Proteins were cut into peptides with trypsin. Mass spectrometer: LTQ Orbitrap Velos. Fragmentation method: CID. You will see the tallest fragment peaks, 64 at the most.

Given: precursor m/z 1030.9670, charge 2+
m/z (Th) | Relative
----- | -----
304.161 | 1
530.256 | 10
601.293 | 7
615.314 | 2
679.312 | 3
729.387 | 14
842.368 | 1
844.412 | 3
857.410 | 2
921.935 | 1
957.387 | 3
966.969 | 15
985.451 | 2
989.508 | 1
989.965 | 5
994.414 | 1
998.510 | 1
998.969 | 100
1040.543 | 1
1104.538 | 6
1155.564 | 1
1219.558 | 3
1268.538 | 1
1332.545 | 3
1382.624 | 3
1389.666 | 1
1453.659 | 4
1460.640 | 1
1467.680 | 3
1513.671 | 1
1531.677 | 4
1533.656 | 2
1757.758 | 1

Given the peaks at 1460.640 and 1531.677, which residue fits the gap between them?
Subtraction gives 71.037, which matches the residue mass of alanine (A) (71.037).

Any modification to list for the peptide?
Yes, it carries oxidation on M1 and oxidation on M9.

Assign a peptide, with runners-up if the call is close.
- M(ox)AEFLAYDM(ox)IDKAPEER (confidence 99%)

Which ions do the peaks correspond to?
304.161 -> y2 | 530.256 -> y4 | 601.293 -> y5 | 729.387 -> y6 | 844.412 -> y7 | 1104.538 -> y9 | 1219.558 -> y10 | 1382.624 -> y11 | 1453.659 -> y12 | 857.410 -> y14^2+ | 921.935 -> y15^2+ | 679.312 -> b6 | 842.368 -> b7 | 1332.545 -> b11 | 1460.640 -> b12 | 1531.677 -> b13 | 1757.758 -> b15 | 1155.564 -> y10-CH4SO | 1389.666 -> y12-CH4SO | 615.314 -> b6-CH4SO | 1467.680 -> b13-CH4SO | 1513.671 -> b13-H2O | 998.969 -> parent-CH4SO^2+